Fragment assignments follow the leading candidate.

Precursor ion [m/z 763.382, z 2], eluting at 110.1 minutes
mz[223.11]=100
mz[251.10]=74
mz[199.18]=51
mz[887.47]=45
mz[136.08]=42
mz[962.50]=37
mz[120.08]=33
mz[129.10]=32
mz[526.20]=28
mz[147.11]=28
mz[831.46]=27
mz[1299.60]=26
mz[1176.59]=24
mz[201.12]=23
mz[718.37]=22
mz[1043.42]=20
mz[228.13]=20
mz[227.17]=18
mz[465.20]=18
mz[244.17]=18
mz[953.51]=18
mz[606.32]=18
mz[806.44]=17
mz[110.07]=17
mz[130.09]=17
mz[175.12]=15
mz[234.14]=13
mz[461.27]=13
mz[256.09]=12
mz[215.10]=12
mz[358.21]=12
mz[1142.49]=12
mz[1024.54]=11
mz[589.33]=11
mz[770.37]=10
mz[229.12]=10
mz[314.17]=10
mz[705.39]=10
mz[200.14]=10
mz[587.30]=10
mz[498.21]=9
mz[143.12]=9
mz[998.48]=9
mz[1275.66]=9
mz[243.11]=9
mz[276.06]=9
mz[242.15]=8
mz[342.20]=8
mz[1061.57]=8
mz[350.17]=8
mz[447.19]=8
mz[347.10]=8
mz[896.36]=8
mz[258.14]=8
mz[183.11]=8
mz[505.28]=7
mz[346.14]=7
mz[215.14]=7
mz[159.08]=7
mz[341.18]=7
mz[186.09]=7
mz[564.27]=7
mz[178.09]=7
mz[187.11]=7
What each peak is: 147.11 (y1+ +K), 234.14 (y2+ +S), 461.27 (y4+ +NL), 589.33 (y5+ +Q), 718.37 (y6+ +E), 831.46 (y7+ +L), 962.50 (y8+ +M), 1061.57 (y9+ +V), 1176.59 (y10+ +D), 1275.66 (y11+ +V), 251.10 (b2+ +SY), 350.17 (b3+ +V), 465.20 (b4+ +D), 564.27 (b5+ +V), 129.10 (y1-H2O+), 130.09 (y1-NH3+), 447.19 (b4-H2O+), 223.11 (a2+), 183.11 (int. LS-H2O), 187.11 (int. VD-CO), 200.14 (int. NL-CO), 201.12 (int. LS), 215.10 (int. VD), 228.13 (int. NL), 243.11 (int. QN), 314.17 (int. VDV), 346.14 (int. DVM), 136.08 (imm Y)
Sequences that fit:
1) SYVDVMLEQNLSK (confidence 0.99)
Modified residues: none
Molecular formula: C66H108N16O23S
Share of listed intensity explained: 53%
Protein match: Splicing factor 3B subunit 1 (SF3B1, A0A671YK81)

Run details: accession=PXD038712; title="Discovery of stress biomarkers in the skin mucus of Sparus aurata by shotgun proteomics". The sample under study is from Sparus aurata. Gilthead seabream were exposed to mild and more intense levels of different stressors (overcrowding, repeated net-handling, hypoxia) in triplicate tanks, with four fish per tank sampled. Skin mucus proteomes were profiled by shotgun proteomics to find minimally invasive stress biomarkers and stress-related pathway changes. Recorded for this sample: material: skin mucus; treatment: hypoxia. The sample was digested using trypsin. Acquisition was done on Q Exactive.